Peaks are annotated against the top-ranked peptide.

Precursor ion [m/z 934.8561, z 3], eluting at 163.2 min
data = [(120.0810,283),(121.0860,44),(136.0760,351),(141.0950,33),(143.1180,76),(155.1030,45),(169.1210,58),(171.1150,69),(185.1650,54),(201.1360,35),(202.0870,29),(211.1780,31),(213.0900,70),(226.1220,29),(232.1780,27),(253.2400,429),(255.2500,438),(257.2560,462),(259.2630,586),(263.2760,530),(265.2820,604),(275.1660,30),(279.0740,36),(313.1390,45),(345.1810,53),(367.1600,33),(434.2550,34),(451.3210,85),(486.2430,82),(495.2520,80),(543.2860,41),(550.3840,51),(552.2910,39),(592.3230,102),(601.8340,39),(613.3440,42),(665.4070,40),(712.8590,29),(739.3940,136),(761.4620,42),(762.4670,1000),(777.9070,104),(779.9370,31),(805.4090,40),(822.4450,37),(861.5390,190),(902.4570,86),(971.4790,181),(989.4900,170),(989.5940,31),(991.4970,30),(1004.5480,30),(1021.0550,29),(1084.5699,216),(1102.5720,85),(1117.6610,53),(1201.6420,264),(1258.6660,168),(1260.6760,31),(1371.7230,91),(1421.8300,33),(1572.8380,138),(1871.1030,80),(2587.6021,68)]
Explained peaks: 120.08 imm. F, 121.09 imm. F iso1, 136.08 imm. Y, 434.26 b1, 451.32 y1, 550.38 y2, 592.32 b3, 665.41 y3, 739.39 b4, 762.47 y4, 861.54 y5, 902.46 b5, 971.48 b6-H2O, 989.49 b6, 989.59 y6, 1084.57 b7-H2O, 1102.57 b7, 1117.66 y8, 1201.64 b8, 1258.67 b9, 1371.72 b10, 1572.84 b12
Ranked matches:
  [TMTpro]-ESAFYSIVGLNSLGAQVPDVK[TMTpro] [0.99]
Calculated monoisotopic mass: 2801.5460 Da; Mass error: +0.2 ppm; Bonds covered: 17 of 20; Precursor neutral mass: 2801.546 Da; Residues whose order the peaks leave open: S2-A3, N11-S12, G14-A15

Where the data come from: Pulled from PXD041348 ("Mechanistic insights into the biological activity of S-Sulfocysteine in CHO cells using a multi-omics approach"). The sample comes from Cricetulus griseus. Sample details: run type: fraction series; strain: CHO-K1 GS; material: cells; extract: tryptic peptides, high pH reversed-phase fraction; fraction: fraction 3. Cleavage enzyme: trypsin. Run on timsTOF Pro.